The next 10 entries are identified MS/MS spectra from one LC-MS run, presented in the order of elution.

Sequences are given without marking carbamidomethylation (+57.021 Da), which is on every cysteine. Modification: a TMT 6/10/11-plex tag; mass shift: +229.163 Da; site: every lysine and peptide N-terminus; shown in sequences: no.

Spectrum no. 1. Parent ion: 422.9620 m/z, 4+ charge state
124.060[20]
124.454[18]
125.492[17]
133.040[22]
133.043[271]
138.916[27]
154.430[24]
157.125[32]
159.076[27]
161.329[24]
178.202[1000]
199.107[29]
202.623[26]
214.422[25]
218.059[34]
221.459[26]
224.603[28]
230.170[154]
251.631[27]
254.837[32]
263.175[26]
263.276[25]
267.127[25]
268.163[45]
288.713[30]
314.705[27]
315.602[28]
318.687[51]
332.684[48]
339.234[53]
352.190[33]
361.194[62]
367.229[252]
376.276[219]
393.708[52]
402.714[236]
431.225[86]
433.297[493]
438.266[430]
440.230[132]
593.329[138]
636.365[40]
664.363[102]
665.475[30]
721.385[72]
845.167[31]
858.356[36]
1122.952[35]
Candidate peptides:
1. HAPEGTGGCCGK	high, 99%
Modifications: only the fixed ones
Organism: Mus musculus
Precursor neutral mass: 1687.819 Da
Annotated peaks:
| m/z | ion |
|---|---|
| 376.28 | y1 |
| 433.30 | y2 |
| 593.33 | y3 |
| 367.23 | b1 |
| 438.27 | b2 |
| 268.16 | b3 2+ |
| 664.36 | b4 |
| 332.68 | b4 2+ |
| 721.39 | b5 |
| 361.19 | b5 2+ |
| 440.23 | b7 2+ |
| 352.19 | b5-H2O 2+ |
| 402.71 | b6-H2O 2+ |
| 431.23 | b7-H2O 2+ |
| 339.23 | a1 |
| 636.37 | a4 |
| 159.08 | int(GT) |
| 218.06 | int(GC) |
| 133.04 | imm C(cam) |
| 230.17 | cleaved tag |

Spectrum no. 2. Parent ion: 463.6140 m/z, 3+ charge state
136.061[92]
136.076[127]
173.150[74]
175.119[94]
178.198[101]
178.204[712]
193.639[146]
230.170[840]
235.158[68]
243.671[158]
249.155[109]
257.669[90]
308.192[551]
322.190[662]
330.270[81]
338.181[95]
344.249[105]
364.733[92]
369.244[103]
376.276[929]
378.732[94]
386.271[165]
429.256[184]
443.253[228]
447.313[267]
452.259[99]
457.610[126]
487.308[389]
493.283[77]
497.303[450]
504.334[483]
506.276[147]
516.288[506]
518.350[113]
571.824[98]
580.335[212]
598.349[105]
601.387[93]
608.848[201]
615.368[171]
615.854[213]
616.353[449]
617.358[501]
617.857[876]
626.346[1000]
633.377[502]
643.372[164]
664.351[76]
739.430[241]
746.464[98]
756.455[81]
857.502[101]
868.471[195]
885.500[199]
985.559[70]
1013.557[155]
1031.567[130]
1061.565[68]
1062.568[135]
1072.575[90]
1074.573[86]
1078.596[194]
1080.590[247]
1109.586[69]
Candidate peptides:
1. RQEIEQK	high, 99%
Modifications: only the fixed ones
Organism: Mus musculus
Precursor neutral mass: 1387.820 Da
Annotated peaks:
| m/z | ion |
|---|---|
| 376.28 | y1 |
| 504.33 | y2 |
| 633.38 | y3 |
| 746.46 | y4 |
| 386.27 | b1 |
| 193.64 | b1 2+ |
| 257.67 | b2 2+ |
| 643.37 | b3 |
| 322.19 | b3 2+ |
| 756.46 | b4 |
| 378.73 | b4 2+ |
| 885.50 | b5 |
| 443.25 | b5 2+ |
| 1013.56 | b6 |
| 487.31 | y2-NH3 |
| 615.37 | y3-H2O |
| 616.35 | y3-NH3 |
| 985.56 | y6-H2O |
| 493.28 | y6-H2O 2+ |
| 497.30 | b2-NH3 |
| 249.16 | b2-NH3 2+ |
| 626.35 | b3-NH3 |
| 739.43 | b4-NH3 |
| 868.47 | b5-NH3 |
| 857.50 | a5 |
| 457.61 | p-H2O 3+ |
| 230.17 | cleaved tag |

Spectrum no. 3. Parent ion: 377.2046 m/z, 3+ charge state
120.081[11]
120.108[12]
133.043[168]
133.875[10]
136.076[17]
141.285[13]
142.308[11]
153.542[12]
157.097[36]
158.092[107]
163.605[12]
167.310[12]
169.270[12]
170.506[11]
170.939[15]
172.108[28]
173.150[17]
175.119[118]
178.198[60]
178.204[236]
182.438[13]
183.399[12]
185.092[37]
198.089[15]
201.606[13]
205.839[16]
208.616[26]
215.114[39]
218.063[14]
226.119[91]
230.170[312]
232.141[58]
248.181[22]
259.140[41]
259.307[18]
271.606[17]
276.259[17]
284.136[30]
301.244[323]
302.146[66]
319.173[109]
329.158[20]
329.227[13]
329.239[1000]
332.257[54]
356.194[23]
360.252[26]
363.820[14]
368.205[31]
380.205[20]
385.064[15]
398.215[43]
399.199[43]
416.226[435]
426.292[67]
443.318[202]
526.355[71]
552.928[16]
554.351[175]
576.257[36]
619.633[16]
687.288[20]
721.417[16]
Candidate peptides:
1. VPQCPSGR	high, 99%
Modifications: only the fixed ones
Precursor neutral mass: 1128.592 Da
Annotated peaks:
| m/z | ion |
|---|---|
| 175.12 | y1 |
| 232.14 | y2 |
| 319.17 | y3 |
| 416.23 | y4 |
| 208.62 | y4 2+ |
| 576.26 | y5 |
| 329.24 | b1 |
| 426.29 | b2 |
| 554.35 | b3 |
| 158.09 | y1-NH3 |
| 215.11 | y2-NH3 |
| 302.15 | y3-NH3 |
| 398.22 | y4-H2O |
| 399.20 | y4-NH3 |
| 687.29 | y6-NH3 |
| 301.24 | a1 |
| 526.36 | a3 |
| 157.10 | int(PS-CO) |
| 185.09 | int(PS) |
| 226.12 | int(PQ) |
| 133.04 | imm C(cam) |
| 230.17 | cleaved tag |

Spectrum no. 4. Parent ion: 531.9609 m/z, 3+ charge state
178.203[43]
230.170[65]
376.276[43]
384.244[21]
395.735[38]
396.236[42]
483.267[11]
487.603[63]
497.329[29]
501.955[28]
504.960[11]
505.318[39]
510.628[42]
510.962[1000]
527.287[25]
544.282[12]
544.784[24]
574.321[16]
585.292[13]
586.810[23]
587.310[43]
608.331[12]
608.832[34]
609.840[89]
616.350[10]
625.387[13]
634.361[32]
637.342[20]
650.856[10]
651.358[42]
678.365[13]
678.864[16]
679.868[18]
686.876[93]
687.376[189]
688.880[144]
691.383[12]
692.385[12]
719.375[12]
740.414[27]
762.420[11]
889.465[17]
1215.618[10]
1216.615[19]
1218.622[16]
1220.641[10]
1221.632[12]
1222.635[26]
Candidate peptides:
1. M(+15.99)ALQDREEK	fairly high, 90%
Modifications: oxidation on M1
Organism: Mus musculus
Precursor neutral mass: 1592.861 Da
Annotated peaks:
| m/z | ion |
|---|---|
| 376.28 | y1 |
| 505.32 | y2 |
| 634.36 | y3 |
| 395.74 | y4 2+ |
| 616.35 | y3-H2O |
| 384.24 | b2-CH4SO |
| 497.33 | b3-CH4SO |
| 625.39 | b4-CH4SO |
| 740.41 | b5-CH4SO |
| 510.63 | p-CH4SO 3+ |
| 230.17 | cleaved tag |

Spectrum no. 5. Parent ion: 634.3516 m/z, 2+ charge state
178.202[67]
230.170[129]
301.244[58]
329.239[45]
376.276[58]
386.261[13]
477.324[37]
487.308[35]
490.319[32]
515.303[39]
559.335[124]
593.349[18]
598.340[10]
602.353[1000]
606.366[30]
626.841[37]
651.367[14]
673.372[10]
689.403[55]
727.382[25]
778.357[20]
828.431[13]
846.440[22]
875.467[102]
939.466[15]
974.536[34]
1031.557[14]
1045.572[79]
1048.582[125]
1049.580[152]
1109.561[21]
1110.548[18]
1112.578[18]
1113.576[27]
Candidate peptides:
1. VGEM(+15.99)ETK	fairly high, 90%
Modifications: oxidation on M4
Organism: Mus musculus
Precursor neutral mass: 1266.689 Da
Annotated peaks:
| m/z | ion |
|---|---|
| 376.28 | y1 |
| 477.32 | y2 |
| 606.37 | y3 |
| 939.47 | y6 |
| 329.24 | b1 |
| 386.26 | b2 |
| 515.30 | b3 |
| 689.40 | y4-CH4SO |
| 875.47 | y6-CH4SO |
| 598.34 | b4-CH4SO |
| 727.38 | b5-CH4SO |
| 828.43 | b6-CH4SO |
| 301.24 | a1 |
| 487.31 | a3 |
| 602.35 | p-CH4SO 2+ |
| 230.17 | cleaved tag |

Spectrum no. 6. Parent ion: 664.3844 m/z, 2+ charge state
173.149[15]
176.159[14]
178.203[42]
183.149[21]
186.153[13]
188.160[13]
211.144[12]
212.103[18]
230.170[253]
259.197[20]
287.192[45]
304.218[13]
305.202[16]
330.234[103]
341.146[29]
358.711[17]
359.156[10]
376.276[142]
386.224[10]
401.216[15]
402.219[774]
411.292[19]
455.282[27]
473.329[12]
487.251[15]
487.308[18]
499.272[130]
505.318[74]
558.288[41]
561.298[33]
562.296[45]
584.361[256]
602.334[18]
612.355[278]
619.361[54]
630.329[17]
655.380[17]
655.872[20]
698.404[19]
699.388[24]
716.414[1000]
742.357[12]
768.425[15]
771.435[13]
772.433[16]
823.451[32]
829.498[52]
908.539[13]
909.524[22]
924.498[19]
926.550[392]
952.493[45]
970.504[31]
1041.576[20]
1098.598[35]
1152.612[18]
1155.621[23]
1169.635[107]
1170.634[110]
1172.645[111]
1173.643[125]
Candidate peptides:
1. GDPIPNEK	high, 99%
Modifications: only the fixed ones
Precursor neutral mass: 1326.754 Da
Annotated peaks:
| m/z | ion |
|---|---|
| 376.28 | y1 |
| 505.32 | y2 |
| 619.36 | y3 |
| 716.41 | y4 |
| 358.71 | y4 2+ |
| 829.50 | y5 |
| 926.55 | y6 |
| 1041.58 | y7 |
| 287.19 | b1 |
| 402.22 | b2 |
| 499.27 | b3 |
| 612.36 | b4 |
| 823.45 | b6 |
| 952.49 | b7 |
| 487.31 | y2-H2O |
| 602.33 | y3-NH3 |
| 698.40 | y4-H2O |
| 699.39 | y4-NH3 |
| 908.54 | y6-H2O |
| 909.52 | y6-NH3 |
| 259.20 | a1 |
| 584.36 | a4 |
| 924.50 | a7 |
| 655.38 | p-H2O 2+ |
| 655.87 | p-NH3 2+ |
| 183.15 | int(PI-CO) |
| 211.14 | int(PI) |
| 212.10 | int(PN) |
| 341.15 | int(PNE) |
| 230.17 | cleaved tag |

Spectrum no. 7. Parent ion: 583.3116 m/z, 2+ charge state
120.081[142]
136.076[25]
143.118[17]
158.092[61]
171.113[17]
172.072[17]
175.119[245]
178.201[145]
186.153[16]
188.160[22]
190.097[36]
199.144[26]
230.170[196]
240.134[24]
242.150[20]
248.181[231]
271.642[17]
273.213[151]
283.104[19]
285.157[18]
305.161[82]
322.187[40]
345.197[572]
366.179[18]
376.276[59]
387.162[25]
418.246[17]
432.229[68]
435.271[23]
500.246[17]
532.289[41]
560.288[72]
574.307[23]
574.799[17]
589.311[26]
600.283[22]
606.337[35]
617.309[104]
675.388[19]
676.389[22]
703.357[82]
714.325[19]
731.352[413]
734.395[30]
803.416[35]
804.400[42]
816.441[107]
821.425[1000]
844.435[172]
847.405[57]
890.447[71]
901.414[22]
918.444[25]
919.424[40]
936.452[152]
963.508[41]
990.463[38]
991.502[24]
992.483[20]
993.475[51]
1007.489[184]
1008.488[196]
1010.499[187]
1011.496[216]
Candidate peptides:
1. DSQGNLFR	high, 99%
Modifications: only the fixed ones
Organism: Mus musculus
Precursor neutral mass: 1164.609 Da
Annotated peaks:
| m/z | ion |
|---|---|
| 175.12 | y1 |
| 322.19 | y2 |
| 435.27 | y3 |
| 606.34 | y5 |
| 734.40 | y6 |
| 821.43 | y7 |
| 345.20 | b1 |
| 432.23 | b2 |
| 560.29 | b3 |
| 617.31 | b4 |
| 731.35 | b5 |
| 844.44 | b6 |
| 991.50 | b7 |
| 158.09 | y1-NH3 |
| 305.16 | y2-NH3 |
| 418.25 | y3-NH3 |
| 589.31 | y5-NH3 |
| 803.42 | y7-H2O |
| 804.40 | y7-NH3 |
| 600.28 | b4-NH3 |
| 714.33 | b5-NH3 |
| 532.29 | a3 |
| 703.36 | a5 |
| 816.44 | a6 |
| 963.51 | a7 |
| 574.31 | p-H2O 2+ |
| 574.80 | p-NH3 2+ |
| 172.07 | int(GN) |
| 285.16 | int(GNL) |
| 387.16 | int(SQGN) |
| 120.08 | imm F |
| 230.17 | cleaved tag |

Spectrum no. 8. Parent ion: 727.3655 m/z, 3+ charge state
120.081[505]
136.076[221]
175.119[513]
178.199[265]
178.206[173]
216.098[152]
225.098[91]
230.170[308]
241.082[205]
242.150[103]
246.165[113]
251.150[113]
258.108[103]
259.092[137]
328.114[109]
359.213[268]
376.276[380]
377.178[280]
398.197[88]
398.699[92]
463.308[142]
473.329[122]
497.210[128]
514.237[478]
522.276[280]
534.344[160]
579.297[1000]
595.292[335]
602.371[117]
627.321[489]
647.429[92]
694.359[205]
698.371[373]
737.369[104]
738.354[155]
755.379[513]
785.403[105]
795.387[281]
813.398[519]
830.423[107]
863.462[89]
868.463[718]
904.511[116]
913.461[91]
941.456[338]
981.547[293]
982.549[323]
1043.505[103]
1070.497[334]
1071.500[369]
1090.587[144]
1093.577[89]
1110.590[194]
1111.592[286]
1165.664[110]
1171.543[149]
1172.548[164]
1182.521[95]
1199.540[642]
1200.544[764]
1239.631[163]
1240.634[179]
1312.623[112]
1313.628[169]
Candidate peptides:
1. EYGFSQEEILQLHSDR	high, 99%
Modifications: only the fixed ones
Organism: Mus musculus
Precursor neutral mass: 2179.075 Da
Annotated peaks:
| m/z | ion |
|---|---|
| 175.12 | y1 |
| 377.18 | y3 |
| 514.24 | y4 |
| 627.32 | y5 |
| 755.38 | y6 |
| 868.46 | y7 |
| 981.55 | y8 |
| 1110.59 | y9 |
| 1239.63 | y10 |
| 359.21 | b1 |
| 522.28 | b2 |
| 579.30 | b3 |
| 813.40 | b5 |
| 941.46 | b6 |
| 1070.50 | b7 |
| 1199.54 | b8 |
| 1312.62 | b9 |
| 497.21 | y4-NH3 |
| 737.37 | y6-H2O |
| 738.35 | y6-NH3 |
| 795.39 | b5-H2O |
| 1182.52 | b8-NH3 |
| 785.40 | a5 |
| 913.46 | a6 |
| 1171.54 | a8 |
| 216.10 | int(SQ) |
| 225.10 | int(HS) |
| 241.08 | int(EE-H2O) |
| 242.15 | int(LQ) |
| 251.15 | int(LH) |
| 258.11 | int(QE) |
| 259.09 | int(EE) |
| 120.08 | imm F |
| 136.08 | imm Y |
| 230.17 | cleaved tag |
| 982.55 | y8 iso1 |
| 1071.50 | b7 iso1 |
| 1172.55 | a8 iso1 |
| 1200.54 | b8 iso1 |
| 1240.63 | y10 iso1 |
| 1313.63 | b9 iso1 |

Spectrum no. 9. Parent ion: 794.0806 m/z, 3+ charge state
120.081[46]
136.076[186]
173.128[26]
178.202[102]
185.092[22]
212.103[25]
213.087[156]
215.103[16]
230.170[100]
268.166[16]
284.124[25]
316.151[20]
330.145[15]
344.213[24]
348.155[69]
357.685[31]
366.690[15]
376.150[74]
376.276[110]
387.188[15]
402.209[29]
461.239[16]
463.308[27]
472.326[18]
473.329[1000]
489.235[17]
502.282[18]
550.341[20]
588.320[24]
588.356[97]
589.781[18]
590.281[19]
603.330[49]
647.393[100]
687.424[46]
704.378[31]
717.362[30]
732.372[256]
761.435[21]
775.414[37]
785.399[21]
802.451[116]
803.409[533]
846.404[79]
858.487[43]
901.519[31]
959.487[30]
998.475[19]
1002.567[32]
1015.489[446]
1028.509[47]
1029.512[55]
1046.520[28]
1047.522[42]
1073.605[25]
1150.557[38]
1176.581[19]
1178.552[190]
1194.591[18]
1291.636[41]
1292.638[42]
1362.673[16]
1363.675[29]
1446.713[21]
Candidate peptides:
1. TQEEEISFLESPNPSSK	fairly high, 90%
Modifications: only the fixed ones
Organism: Mus musculus
Precursor neutral mass: 2379.220 Da
Annotated peaks:
| m/z | ion |
|---|---|
| 376.28 | y1 |
| 463.31 | y2 |
| 550.34 | y3 |
| 647.39 | y4 |
| 761.44 | y5 |
| 858.49 | y6 |
| 588.32 | b3 |
| 717.36 | b4 |
| 846.40 | b5 |
| 959.49 | b6 |
| 1046.52 | b7 |
| 1028.51 | b7-H2O |
| 120.08 | imm F |
| 230.17 | cleaved tag |
| 1029.51 | b7-H2O iso1 |

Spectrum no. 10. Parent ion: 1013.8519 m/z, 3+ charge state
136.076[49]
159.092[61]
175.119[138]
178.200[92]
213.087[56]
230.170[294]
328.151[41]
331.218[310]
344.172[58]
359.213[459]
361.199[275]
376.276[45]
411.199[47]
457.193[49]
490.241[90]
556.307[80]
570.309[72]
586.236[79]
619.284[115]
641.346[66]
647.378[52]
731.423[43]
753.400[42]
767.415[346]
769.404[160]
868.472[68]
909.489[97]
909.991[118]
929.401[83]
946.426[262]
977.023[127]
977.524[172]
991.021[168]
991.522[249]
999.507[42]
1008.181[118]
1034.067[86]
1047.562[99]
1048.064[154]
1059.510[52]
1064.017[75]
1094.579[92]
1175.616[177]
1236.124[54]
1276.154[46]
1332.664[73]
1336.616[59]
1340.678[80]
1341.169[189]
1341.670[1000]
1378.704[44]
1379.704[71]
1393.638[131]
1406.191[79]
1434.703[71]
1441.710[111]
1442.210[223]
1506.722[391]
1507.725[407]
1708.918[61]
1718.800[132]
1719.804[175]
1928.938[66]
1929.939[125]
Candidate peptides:
1. EPNAQVSRPIPDIGGGYIPTEEEWR	high, 99%
Modifications: only the fixed ones
Organism: Mus musculus
Precursor neutral mass: 3038.534 Da
Annotated peaks:
| m/z | ion |
|---|---|
| 175.12 | y1 |
| 361.20 | y2 |
| 490.24 | y3 |
| 619.28 | y4 |
| 946.43 | y7 |
| 1059.51 | y8 |
| 1336.62 | y11 |
| 1393.64 | y12 |
| 1506.72 | y13 |
| 1718.80 | y15 |
| 1928.94 | y17 |
| 1341.17 | y24 2+ |
| 359.21 | b1 |
| 570.31 | b3 |
| 641.35 | b4 |
| 769.40 | b5 |
| 868.47 | b6 |
| 556.31 | b8 2+ |
| 767.42 | b12 2+ |
| 909.49 | b16 2+ |
| 991.02 | b17 2+ |
| 1047.56 | b18 2+ |
| 344.17 | y2-NH3 |
| 929.40 | y7-NH3 |
| 1332.66 | y24-NH3 2+ |
| 1094.58 | b8-NH3 |
| 331.22 | a1 |
| 1008.18 | p-NH3 3+ |
| 213.09 | int(PD) |
| 328.15 | int(PTE) |
| 411.20 | int(PNAQ) |
| 457.19 | int(PTEE) |
| 586.24 | int(PTEEE) |
| 136.08 | imm Y |
| 159.09 | imm W |
| 230.17 | cleaved tag |
| 909.99 | b16 2+ iso1 |
| 991.52 | b17 2+ iso1 |
| 1048.06 | b18 2+ iso1 |
| 1507.73 | y13 iso1 |
| 1719.80 | y15 iso1 |
| 1929.94 | y17 iso1 |

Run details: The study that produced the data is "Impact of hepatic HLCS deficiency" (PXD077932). In terms of species, the sample is from Mus musculus. Sample conditions: run type: fraction series; material: liver; genotype: Hlcs floxed; time: 24 h fasted; tmt mix: eGFP-injected control and iCre-injected Hlcs liver knockout; fraction: 18. Protease: trypsin. Run on Orbitrap Fusion Lumos, fragmented with HCD.